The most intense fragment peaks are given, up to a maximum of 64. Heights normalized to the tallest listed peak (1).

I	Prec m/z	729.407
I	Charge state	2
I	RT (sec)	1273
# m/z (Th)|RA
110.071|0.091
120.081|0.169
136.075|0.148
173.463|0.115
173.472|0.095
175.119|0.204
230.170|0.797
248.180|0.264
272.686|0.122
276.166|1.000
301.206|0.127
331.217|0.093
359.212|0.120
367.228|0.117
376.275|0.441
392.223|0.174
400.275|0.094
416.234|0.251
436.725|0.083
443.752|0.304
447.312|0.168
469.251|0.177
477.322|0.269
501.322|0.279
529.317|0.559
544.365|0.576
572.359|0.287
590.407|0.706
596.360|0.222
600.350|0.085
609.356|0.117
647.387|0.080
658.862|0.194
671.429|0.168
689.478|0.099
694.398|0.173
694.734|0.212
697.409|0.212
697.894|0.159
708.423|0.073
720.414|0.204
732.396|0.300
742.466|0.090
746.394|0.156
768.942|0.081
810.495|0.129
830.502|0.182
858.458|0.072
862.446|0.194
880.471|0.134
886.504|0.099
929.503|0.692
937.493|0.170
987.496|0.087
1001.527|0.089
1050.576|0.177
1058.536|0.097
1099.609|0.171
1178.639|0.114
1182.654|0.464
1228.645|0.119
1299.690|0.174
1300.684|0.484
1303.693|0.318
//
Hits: {"(tmt)-AVAEFDGYK(tmt)": "medium, 80%"}
Fragment ions: 376.275: y1; 596.360: y3; 858.458: y5; 987.496: y6; 1058.536: y7; 301.206: b1; 400.275: b2; 600.350: b4; 862.446: b6; 572.359: a4; 120.081: F immonium; 136.075: Y immonium; 230.170: whole tag
Likely interfering peptide: (tmt)-EGIPAITGVDTR [z=2] - 175.119: y1; 276.166: y2; 416.234: b2; 529.317: b3; 697.409: b5; 810.495: b6; 929.503: y9; 1099.609: y11; 1182.654: b10

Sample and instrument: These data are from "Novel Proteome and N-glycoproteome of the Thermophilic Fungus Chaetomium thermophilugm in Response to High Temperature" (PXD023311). This sample is of Thermochaetoides thermophila origin. Conditions of this sample: strain: CGMCC 3.17990; material: mycelium; medium: CCM medium; time: 3 days growth; temperature: 30, 50 and 55 °C mixed in one TMT set; fraction: 15. Digestion enzyme: trypsin. The mass spectrometer used was Q Exactive Plus, with HCD as the fragmentation method.